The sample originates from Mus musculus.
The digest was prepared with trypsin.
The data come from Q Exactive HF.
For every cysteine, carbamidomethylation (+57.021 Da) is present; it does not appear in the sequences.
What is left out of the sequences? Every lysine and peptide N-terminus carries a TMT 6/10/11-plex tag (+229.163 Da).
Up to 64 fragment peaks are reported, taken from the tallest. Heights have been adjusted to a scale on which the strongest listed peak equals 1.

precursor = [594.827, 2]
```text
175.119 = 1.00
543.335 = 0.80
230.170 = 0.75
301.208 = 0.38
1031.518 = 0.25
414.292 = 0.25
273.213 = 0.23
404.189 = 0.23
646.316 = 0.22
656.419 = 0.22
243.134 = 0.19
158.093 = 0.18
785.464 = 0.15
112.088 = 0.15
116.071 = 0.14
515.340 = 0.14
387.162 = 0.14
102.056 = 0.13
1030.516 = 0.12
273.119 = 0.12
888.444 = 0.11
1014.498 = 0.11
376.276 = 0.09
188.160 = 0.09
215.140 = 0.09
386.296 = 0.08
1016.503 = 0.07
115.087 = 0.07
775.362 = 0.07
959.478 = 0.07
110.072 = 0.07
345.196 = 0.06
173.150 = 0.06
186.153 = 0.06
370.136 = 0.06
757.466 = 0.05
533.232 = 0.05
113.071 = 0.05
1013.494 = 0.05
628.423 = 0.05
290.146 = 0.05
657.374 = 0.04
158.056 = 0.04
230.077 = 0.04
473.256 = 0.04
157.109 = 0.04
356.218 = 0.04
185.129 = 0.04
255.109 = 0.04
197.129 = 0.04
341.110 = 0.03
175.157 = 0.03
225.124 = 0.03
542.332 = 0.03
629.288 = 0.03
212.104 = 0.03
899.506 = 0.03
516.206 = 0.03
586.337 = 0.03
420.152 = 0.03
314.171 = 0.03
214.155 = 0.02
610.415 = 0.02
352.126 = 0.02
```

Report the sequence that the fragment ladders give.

With a charge of 2+, the precursor at m/z 594.827 amounts to 1187.639 Da as a neutral molecule.

We read the y series from the C-terminus, starting from water plus a proton (19.018):
y1 175.119: +156.101 = R
y2 290.146: +115.027 = D
y3 404.189: +114.043 = N
y4 533.232: +129.043 = E
y5 646.316: +113.084 = L/I
y6 775.362: +129.046 = E
y7 888.444: +113.082 = L/I
From the final y ion to the full peptide (MH+): 300.20 = A with the terminal +229.16

The b series is read from the N-terminus and starts from a proton (1.007):
b1 301.208: +300.201 = A with the terminal +229.16
b2 414.292: +113.084 = L/I
b3 543.335: +129.043 = E
b4 656.419: +113.084 = L/I
b5 785.464: +129.045 = E
b6 899.506: +114.042 = N
MH+ - H2O - last b ion: 271.13 = a gap (could be D + R, in either order)

Peptide match ALELENDR; calc. mass 1187.635 Da. The ladders do not distinguish L from I.

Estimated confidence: 99%
Assignments: 175.119 y1+, 290.146 y2+, 404.189 y3+, 533.232 y4+, 646.316 y5+, 775.362 y6+, 888.444 y7+, 301.208 b1+, 414.292 b2+, 543.335 b3+, 656.419 b4+, 785.464 b5+, 899.506 b6+, 157.109 y1-H2O+, 158.093 y1-NH3+, 273.119 y2-NH3+, 387.162 y3-NH3+, 516.206 y4-NH3+, 629.288 y5-NH3+, 273.213 a1+, 386.296 a2+, 515.340 a3+, 628.423 a4+, 757.466 a5+, 215.140 internal LE-CO, 225.124 internal LE-H2O, 230.077 internal ND, 243.134 internal LE, 356.218 internal LEL, 102.056 immonium E, 112.088 immonium R-NH3, 230.170 whole tag